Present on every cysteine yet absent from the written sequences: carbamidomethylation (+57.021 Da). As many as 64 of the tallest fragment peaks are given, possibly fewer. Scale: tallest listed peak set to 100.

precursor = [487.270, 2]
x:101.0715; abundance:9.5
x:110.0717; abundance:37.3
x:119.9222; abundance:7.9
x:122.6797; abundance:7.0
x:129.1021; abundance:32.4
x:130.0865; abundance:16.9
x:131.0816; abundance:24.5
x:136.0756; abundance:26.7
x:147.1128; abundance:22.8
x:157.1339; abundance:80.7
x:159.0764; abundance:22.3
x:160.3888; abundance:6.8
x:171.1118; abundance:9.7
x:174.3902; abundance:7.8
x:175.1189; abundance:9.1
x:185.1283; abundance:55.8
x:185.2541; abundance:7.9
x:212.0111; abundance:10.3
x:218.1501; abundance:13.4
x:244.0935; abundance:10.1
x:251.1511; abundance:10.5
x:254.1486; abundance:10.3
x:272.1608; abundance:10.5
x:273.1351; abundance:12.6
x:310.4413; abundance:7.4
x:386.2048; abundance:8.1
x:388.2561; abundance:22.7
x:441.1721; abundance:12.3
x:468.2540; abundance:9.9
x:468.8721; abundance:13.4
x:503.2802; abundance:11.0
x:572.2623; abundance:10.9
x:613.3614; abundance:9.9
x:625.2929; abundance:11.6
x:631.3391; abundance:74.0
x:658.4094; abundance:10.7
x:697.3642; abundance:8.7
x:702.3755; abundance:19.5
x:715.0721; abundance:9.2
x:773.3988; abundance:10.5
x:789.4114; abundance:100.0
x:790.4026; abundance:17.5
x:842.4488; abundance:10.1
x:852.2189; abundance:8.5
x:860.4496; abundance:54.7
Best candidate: IASAGADGLAK (99%)
Molecular formula: C41H72N12O15
Theoretical neutral mass: 972.5240 Da
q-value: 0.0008
Order not fixed by the main ion series: G5-A6, G8-L9
Peak identities: {"789.4114": "y9", "157.1339": "a2", "631.3391": "y7", "185.1283": "b2", "860.4496": "y10", "129.1021": "y1-H2O", "131.0816": "int AS-CO", "147.1128": "y1", "388.2561": "y4", "159.0764": "int AS", "702.3755": "y8", "130.0865": "y1-NH3", "218.1501": "y2", "625.2929": "b8-H2O", "503.2802": "y5", "272.1608": "b3", "254.1486": "b3-H2O", "244.0935": "int GAD", "171.1118": "int GL", "386.2048": "y9-H2O²⁺"}

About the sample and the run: The peptides result from digestion with trypsin. Instrument = Q Exactive; fragmentation = HCD.